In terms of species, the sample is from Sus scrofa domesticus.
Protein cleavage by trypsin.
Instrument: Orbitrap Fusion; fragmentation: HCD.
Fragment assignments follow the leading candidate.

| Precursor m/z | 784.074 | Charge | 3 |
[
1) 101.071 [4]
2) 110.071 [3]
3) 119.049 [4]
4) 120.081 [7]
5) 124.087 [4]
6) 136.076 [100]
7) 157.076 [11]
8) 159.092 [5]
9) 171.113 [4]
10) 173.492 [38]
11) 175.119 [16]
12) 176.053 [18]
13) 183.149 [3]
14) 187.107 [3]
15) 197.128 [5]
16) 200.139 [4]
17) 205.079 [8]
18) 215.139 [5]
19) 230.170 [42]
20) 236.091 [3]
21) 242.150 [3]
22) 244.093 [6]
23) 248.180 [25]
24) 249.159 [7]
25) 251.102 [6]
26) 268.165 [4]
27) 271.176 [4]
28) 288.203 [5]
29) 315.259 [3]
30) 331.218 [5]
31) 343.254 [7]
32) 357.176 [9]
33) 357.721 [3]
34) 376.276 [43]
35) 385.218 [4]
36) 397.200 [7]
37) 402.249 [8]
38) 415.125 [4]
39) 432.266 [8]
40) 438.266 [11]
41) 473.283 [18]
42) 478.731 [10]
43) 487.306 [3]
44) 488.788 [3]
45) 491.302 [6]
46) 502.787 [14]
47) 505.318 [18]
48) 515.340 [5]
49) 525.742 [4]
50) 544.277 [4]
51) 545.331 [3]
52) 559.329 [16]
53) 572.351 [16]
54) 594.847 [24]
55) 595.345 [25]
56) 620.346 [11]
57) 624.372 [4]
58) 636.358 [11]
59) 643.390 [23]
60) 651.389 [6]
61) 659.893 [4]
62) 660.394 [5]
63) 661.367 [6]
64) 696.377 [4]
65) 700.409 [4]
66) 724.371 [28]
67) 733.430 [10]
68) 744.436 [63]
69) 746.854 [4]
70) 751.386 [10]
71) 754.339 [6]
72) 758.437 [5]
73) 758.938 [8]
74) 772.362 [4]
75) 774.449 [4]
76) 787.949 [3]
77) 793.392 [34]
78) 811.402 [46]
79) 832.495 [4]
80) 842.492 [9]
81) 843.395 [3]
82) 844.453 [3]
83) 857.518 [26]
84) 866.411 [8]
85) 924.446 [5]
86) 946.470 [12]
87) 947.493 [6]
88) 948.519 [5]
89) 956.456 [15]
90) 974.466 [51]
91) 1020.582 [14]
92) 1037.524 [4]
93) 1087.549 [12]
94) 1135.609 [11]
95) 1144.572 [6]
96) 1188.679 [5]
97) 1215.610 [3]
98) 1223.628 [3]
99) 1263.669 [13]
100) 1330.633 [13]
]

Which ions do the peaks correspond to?
- 136.076: Y immonium
- 744.436: y7+
- 974.466: b6+
- 811.402: b5+
- 230.170: intact tag
- 793.392: b5-H2O+
- 724.371: b4+
- 857.518: y8+
- 643.390: y6+
- 473.283: y4+
- 572.351: y5+
- 175.119: y1+
- 956.456: b6-H2O+
- 1020.582: y9+
- 1263.669: y12+
- 1330.633: b10+
- 1087.549: b7+
- 946.470: a6+
- 1135.609: y10+
- 357.176: int. LGAD
- 432.266: b2+
- 402.249: y3+
- 251.102: int. SY
- 244.093: int. GAD
- 1144.572: b8+
- 288.203: y2+
- 331.218: b1+
- 215.139: int. IT
- 197.128: int. IT-H2O
- 171.113: int. LG
- 696.377: a4+
- 271.176: y2-NH3+
- 385.218: y3-NH3+
- 242.150: int. LGA
- 1215.610: b9+

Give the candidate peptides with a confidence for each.
1. [+229.1629]-TTYESYLGADYITAVANLR (99%)

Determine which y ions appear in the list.
y1, y2, y3, y4, y5, y6, y7, y8, y9, y10 and y12.

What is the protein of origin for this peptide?
Serotransferrin (TF, P09571), residues 653 to 671; the same sequence is also encoded elsewhere (other genes: 23).

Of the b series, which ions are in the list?
b1, b2, b4, b5, b6, b7, b8, b9 and b10.

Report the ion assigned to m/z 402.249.
The peak at m/z 402.249 is assigned to y3+, which represents the last 3 residues (NLR), charge 1+.